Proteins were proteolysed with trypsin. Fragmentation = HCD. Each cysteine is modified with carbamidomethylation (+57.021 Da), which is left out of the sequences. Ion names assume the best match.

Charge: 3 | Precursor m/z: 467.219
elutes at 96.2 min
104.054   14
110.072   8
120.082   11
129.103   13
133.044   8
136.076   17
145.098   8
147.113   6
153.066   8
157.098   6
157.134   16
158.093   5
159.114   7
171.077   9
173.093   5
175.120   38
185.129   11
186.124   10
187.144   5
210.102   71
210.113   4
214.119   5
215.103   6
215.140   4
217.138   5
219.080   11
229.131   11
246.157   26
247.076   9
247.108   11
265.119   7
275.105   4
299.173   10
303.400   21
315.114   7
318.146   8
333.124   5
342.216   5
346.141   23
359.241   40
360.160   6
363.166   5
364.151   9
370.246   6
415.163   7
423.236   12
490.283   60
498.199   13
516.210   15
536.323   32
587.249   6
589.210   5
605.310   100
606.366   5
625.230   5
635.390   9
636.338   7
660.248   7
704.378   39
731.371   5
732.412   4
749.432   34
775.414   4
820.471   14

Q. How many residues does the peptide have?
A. The peptide has 12 residues.

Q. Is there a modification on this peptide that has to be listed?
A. No reportable modification.

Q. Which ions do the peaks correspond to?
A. y1+ at 175.120 | y2+ at 246.157 | y3+ at 359.241 | y4+ at 490.283 | y5+ at 605.310 | y6+ at 704.378 | y7+ at 775.414 | b3+ at 364.151 | b5+ at 625.230 | y1-NH3+ at 158.093 | y2-NH3+ at 229.131 | y3-NH3+ at 342.216 | b2-H2O+ at 275.105 | b3-H2O+ at 346.141 | a2+ at 265.119 | internal TA-CO at 145.098 | internal TA at 173.093 | internal VD at 215.103 | internal DM-CO at 219.080 | internal DM at 247.076 | internal ACT-H2O at 315.114 | internal ACT at 333.124 | internal DMI at 360.160 | imm M at 104.054 | imm C(cam) at 133.044 | imm Y at 136.076

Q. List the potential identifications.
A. EYACTAVDMIAR
Reliability: 0.99
Probably co-isolated: LANVLFTR, 2+, precursor 467.28. Ions: b2+ at 185.129 | b3+ at 299.173 | y3+ at 423.236 | y4+ at 536.323 | y5+ at 635.390 | y6+ at 749.432 | y7+ at 820.471